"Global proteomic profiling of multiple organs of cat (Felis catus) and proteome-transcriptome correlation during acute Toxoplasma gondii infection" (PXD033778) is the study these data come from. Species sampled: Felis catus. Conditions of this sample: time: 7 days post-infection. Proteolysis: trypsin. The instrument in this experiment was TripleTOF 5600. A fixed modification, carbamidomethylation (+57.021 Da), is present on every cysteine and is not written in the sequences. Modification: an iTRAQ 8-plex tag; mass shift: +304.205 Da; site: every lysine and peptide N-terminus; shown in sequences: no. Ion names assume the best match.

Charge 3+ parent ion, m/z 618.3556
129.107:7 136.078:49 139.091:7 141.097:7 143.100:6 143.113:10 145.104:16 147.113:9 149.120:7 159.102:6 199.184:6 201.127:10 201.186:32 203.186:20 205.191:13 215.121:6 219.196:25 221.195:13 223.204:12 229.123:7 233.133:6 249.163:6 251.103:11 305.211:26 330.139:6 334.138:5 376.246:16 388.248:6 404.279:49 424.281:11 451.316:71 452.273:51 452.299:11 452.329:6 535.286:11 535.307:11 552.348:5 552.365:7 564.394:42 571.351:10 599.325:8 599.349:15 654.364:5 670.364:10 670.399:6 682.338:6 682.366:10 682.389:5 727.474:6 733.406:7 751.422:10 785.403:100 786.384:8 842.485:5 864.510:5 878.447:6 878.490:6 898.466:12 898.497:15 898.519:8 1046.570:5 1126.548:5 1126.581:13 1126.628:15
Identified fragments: 451.316 [y1 +K] | 564.394 [y2 +I] | 727.474 [y3 +Y] | 842.485 [y4 +D] | 452.273 [b1 +F] | 599.349 [b2 +F] | 670.399 [b3 +A] | 785.403 [b4 +D] | 898.497 [b5 +L] | 1126.628 [b7 +LD] | 424.281 [a1] | 571.351 [a2] | 334.138 [int(FAD)] | 136.078 [immonium Y] | 305.211 [cleaved tag]
Peptide: FFADLLDYIK
ID confidence: 0.99
Chemical formula: C76[13C]14H137N17[15N]2O22; Calculated monoisotopic mass: 1852.0596 Da; Mass error: -7.9 ppm; Explained intensity: 46%; Bond coverage: 9 of 9; From protein: Hypoxanthine phosphoribosyltransferase (HPRT1, A0ABI7ZXS3); Location: 74-83; Taxon: Felis catus; Order not fixed by the main ion series: none